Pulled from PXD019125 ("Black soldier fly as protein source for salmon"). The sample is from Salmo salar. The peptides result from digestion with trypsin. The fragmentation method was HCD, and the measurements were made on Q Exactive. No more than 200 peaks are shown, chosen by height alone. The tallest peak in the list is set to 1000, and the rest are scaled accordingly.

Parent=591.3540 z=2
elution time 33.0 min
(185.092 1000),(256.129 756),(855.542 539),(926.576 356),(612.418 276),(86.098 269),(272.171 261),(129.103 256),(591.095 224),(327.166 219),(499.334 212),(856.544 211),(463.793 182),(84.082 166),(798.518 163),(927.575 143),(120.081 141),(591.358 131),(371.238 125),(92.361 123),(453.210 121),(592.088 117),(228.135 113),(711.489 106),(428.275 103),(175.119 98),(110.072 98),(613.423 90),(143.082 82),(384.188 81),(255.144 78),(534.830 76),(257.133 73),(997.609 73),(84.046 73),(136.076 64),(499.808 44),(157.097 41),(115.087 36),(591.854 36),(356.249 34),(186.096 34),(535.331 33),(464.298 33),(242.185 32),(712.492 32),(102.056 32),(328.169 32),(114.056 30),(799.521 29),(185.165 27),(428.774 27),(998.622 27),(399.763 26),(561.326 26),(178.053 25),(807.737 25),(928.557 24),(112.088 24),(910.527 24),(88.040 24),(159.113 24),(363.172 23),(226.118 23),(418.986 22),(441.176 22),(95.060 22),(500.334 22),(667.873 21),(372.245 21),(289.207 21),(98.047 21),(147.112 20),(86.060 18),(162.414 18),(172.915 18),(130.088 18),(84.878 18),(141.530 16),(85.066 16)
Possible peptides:
#1 [+42.0106]-AAAAGSVIKVPR	0.99
Chemical formula: C52H92N16O15
Calculated monoisotopic mass: 1180.6928 Da
Intensity explained: 80%
Bonds covered: 11 of 11
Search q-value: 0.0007
Source protein: Ubiquitin-conjugating enzyme E2 variant 1 (LOC100136508, A8QKW3)
Position in protein: 2-13
Protein's organism: Salmo salar
Measured neutral mass: 1180.693 Da
Residues whose order the peaks leave open: none
Peak assignments:
immonium K-NH3 84.082
a1 86.060
immonium L/I 86.098
immonium R-NH3 112.088
b1 114.056
int(AA-CO) 115.087
int(AA) 143.082
a2 157.097
y1 175.119
b2 185.092
b2 iso1 186.096
a3 228.135
int(IK) 242.185
y2-NH3 255.144
b3 256.129
b3 iso1 257.133
y2 272.171
b4 327.166
b4 iso1 328.169
y6++ 356.249
y3 371.238
y3 iso1 372.245
b5 384.188
y7++ 399.763
y8++ 428.275
y8++ iso1 428.774
b6-H2O 453.210
y9++ 463.793
y9++ iso1 464.298
y4 499.334
y4 iso1 500.334
y11++ 534.830
y11++ iso1 535.331
p++ 591.358
p++ iso1 591.854
y5 612.418
y5 iso1 613.423
y6 711.489
y6 iso1 712.492
y7 798.518
y7 iso1 799.521
y8 855.542
y8 iso1 856.544
b10 910.527
y9 926.576
y9 iso1 927.575
y10 997.609
y10 iso1 998.622